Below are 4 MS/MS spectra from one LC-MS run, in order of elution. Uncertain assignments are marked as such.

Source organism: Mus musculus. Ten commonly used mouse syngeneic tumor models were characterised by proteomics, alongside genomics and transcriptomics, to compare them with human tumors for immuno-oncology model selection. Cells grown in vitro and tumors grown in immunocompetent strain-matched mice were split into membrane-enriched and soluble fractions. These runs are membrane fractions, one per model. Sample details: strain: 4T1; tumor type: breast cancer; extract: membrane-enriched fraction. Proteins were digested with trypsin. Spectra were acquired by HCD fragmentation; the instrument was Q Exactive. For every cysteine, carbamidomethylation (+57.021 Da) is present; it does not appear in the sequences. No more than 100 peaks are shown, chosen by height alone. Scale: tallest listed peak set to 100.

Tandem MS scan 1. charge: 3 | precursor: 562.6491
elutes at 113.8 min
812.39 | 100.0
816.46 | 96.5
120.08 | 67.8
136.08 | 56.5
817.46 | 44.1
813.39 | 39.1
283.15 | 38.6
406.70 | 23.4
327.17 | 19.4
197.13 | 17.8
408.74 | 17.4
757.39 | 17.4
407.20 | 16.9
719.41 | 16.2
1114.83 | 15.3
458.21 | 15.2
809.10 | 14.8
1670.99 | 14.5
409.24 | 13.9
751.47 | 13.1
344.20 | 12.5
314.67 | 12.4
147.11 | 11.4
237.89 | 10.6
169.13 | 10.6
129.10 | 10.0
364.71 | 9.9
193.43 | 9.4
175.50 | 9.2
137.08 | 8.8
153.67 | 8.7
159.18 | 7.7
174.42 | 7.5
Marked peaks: 120.08 = immonium F, 129.10 = y1-H2O, 147.11 = y1, 327.17 = internal-PTQ, 344.20 = internal-PVF, 408.74 = y7 2+, 409.24 = y7 2+ iso1, 458.21 = internal-PTQM, 719.41 = y6, 757.39 = b7
First choice: LGDQPVFLPTQMLVK
Confidence in the match: 90%
PTMs: none
Precursor error: +1.9 ppm
Protein: Tyrosine-protein kinase receptor UFO (Axl, Q00993)

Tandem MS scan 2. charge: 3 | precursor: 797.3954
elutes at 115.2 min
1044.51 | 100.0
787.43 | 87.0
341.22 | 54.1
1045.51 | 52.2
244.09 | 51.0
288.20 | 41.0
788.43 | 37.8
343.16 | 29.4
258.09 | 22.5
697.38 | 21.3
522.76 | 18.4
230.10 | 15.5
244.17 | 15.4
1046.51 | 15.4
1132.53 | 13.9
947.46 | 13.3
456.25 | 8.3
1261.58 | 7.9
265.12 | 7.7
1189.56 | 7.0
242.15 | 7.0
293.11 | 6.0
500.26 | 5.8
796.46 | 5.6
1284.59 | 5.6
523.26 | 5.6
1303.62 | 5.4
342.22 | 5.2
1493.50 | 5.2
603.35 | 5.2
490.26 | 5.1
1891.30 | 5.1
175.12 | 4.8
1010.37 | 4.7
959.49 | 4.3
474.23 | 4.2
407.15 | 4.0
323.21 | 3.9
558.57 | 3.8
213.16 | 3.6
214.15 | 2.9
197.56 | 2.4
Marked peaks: 175.12 = y1, 213.16 = internal-VL, 214.15 = internal-LQ-CO, 230.10 = internal-PC-CO, 242.15 = internal-LQ, 244.09 = b2, 258.09 = internal-PC, 265.12 = internal-YE-CO, 288.20 = y2, 293.11 = internal-YE, 341.22 = internal-QVL, 342.22 = internal-QVL iso1, 343.16 = b3, 407.15 = internal-YEN, 456.25 = b4, 474.23 = y8 2+, 490.26 = y4, 522.76 = y9 2+, 523.26 = y9 2+ iso1, 603.35 = y5, 697.38 = b6, 787.43 = y7, 788.43 = y7 iso1, 947.46 = y8, 1044.51 = y9, 1045.51 = y9 iso1, 1046.51 = y9 iso2, 1284.59 = y12-H2O
First choice: DQVLQLVYENGSPCPSLSDLR
Confidence in the match: 99%
PTMs: only the fixed ones
Precursor error: +2.5 ppm
Protein: Cation-independent mannose-6-phosphate receptor (Igf2r, Q07113)

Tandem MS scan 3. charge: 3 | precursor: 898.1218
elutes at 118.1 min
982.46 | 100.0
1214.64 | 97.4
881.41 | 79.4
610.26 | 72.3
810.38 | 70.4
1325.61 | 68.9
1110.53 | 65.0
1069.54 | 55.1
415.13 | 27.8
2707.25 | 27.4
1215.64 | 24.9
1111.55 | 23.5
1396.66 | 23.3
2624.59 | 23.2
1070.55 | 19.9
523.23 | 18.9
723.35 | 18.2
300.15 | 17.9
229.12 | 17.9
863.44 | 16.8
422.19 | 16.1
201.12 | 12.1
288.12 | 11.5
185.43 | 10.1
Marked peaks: 201.12 = internal-LS, 288.12 = internal-SEA, 422.19 = y3, 523.23 = y4, 610.26 = y5, 723.35 = y6, 810.38 = y7, 881.41 = y8, 982.46 = y9, 1069.54 = b10, 1110.53 = y10
First choice: ITRPADVCGVLSEALQTASLSTSCR
Confidence in the match: 90%
PTMs: only the fixed ones
Precursor error: +4.3 ppm
Protein: Small subunit processome component 20 homolog (Utp20, Q5XG71)

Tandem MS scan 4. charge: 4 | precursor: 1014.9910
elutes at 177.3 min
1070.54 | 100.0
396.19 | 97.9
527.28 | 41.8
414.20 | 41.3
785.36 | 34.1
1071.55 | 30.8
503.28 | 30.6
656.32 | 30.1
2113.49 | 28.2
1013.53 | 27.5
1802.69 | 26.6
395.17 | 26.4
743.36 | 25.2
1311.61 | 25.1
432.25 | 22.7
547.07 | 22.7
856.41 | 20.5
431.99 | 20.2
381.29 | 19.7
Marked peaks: 396.19 = b5-H2O, 414.20 = b5, 432.25 = y4, 503.28 = y5, 527.28 = b6, 656.32 = b7, 785.36 = b8, 856.41 = b9, 1070.54 = y11, 1071.55 = y11 iso1, 1311.61 = b14
First choice: [+42.0106]-AAATGLEEAVAPMGALCGLVQDFVMGQQEGPADQVAADVK
Confidence in the match: 60%
Other possibilities: something else 40%